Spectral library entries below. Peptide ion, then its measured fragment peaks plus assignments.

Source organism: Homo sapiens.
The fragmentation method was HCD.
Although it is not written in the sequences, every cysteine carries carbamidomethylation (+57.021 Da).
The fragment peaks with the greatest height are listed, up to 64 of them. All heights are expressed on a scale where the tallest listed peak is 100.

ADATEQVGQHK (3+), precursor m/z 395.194
84.045|34% imm(E-H2O)
84.081|39% imm(K-NH3)
86.097|24%
88.040|12% imm(D)
100.076|11%
101.071|21% imm(Q)
102.055|24% imm(E)
110.071|44% imm(H)
115.086|17%
120.081|22%
129.102|52% y1-H2O
130.086|21% y1-NH3
133.043|14%
136.075|14%
141.065|100%
145.096|22% internal-AT-CO
147.112|35% y1
155.081|15% internal-AT-H2O
156.076|10%
159.076|87% a2
173.092|28% internal-AT
173.127|20%
175.119|26%
187.071|83% b2
190.053|19%
201.123|12%
203.101|24% internal-TE-CO
205.100|13%
210.025|12%
231.096|16% internal-TE
232.111|52%
235.107|14%
240.097|13% b3-H2O
258.108|13% b3
263.101|18%
266.159|19% y2-H2O
270.109|10%
284.171|30% y2
293.661|19%
340.180|16% y6-NH3++
359.155|11% b4
373.635|17%
386.710|17%
387.202|19%
398.741|16%
404.207|20% y7-H2O++
413.215|17% y7++
416.296|15%
454.731|11% y8-H2O++
463.733|33% y8++
469.249|67% y4
499.256|34% y9++
531.324|52%
547.762|11% y10-H2O++
556.768|14% y10++
568.318|39% y5
584.303|10%
590.314|17%
679.353|27% y6-NH3
696.379|17% y6
766.326|12%
807.400|13% y7-H2O
825.427|17% y7
826.417|14%
Confidence in the match: almost certain, 99%

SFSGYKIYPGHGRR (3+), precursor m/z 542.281
101.071|4%
102.055|2%
110.071|13% imm(H)
112.087|4% imm(R-NH3)
120.081|20% imm(F)
129.102|52%
136.076|25% imm(Y)
137.116|14%
147.076|2%
147.112|3%
157.097|3%
157.108|2% y1-H2O
157.133|2%
159.113|4%
162.091|7%
173.128|3%
175.119|26% y1
185.128|5%
207.112|100% a2
235.107|20% b2
242.187|2% internal-KI
249.159|4%
260.196|8%
263.153|4% y4++
284.197|11%
286.140|4%
292.165|4% internal-YK
304.128|2% b3-H2O
322.138|3% b3
331.679|2% y6-NH3++
340.190|12% y6++
359.264|4%
421.721|14% y7++
435.235|2% y11+++
435.571|4%
458.577|4%
464.249|18% y12+++
478.264|18% y8++
505.260|3% internal-PGHGR
513.271|5% y13+++
523.271|4%
531.293|2%
533.306|2%
533.799|5% y9-NH3++
536.607|2% p-NH3+++
549.304|4%
623.844|7% y10++
643.847|4%
647.360|4%
652.354|22% y11++
662.344|9% y6-NH3
663.358|3%
678.359|2%
679.365|6%
686.863|7% y12-H2O++
687.354|9% y12-NH3++
695.869|59% y12++
712.365|2%
739.373|2%
769.906|3%
825.411|6% y7-NH3
842.440|4% y7
938.491|3% y8-NH3
1217.607|2%
Confidence in the match: almost certain, 99%